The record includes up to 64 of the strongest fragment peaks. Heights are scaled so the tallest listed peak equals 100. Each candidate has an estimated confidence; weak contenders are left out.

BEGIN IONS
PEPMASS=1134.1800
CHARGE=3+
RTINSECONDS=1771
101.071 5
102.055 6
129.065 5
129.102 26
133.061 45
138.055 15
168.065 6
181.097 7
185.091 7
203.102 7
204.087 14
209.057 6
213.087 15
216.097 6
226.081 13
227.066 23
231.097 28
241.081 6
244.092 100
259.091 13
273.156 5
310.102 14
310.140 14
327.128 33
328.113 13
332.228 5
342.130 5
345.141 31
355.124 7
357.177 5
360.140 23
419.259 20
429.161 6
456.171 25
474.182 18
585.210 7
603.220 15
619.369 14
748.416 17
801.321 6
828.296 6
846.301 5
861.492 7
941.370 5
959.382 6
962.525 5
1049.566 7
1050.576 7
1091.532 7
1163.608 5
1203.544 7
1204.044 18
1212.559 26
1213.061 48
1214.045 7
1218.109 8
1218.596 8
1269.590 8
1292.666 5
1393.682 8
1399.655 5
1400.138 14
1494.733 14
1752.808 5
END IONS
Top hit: DQTEESSSLPTESQEEETTENSTLESLSGKK
Probability: 90%
Modifications: none
Chemical formula: C136H222N36O65
Matched intensity: 75%
Backbone bonds with an ion: 16 of 30
Source protein: Metabotropic glycine receptor (GPR158, Q5T848)
Residues: 826-856
Residues the ladder does not order: D1-Q2, S6-L9, P10-E15, S22-T23, S26-L27, G29-K31
Fragment ions:
imm. Q: 101.071
imm. E: 102.055
y1-H2O: 129.102
internal TT-H2O: 185.091
internal TT: 203.102
internal TE-H2O: 213.087
a2: 216.097
b2-H2O: 226.081
b2-NH3: 227.066
internal TE: 231.097
internal EE-H2O: 241.081
b2: 244.092
internal EE: 259.091
internal SGK: 273.156
b3-H2O: 327.128
b3-NH3: 328.113
y3: 332.228
internal TEE-H2O: 342.130
b3: 345.141
internal TEE: 360.140
y4: 419.259
b4-H2O: 456.171
b4: 474.182
b5-H2O: 585.210
b5: 603.220
y6: 619.369
y7: 748.416
b8-H2O: 846.301
y8: 861.492
b9-H2O: 959.382
y10: 1049.566
y10 13C: 1050.576
y11: 1163.608
y22-H2O^2: 1203.544
y22-NH3^2: 1204.044
y22^2: 1212.559
y22^2 13C: 1213.061
y12: 1292.666
y13: 1393.682
y26^2: 1399.655
y14: 1494.733
y16: 1752.808

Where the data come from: The material is from Homo sapiens. Sample details: run type: fraction series; material: post-mortem brain tissue; clinical group: dementia; fraction: ERLIC fraction 17. Protease for the digest: trypsin. Fragmentation: HCD.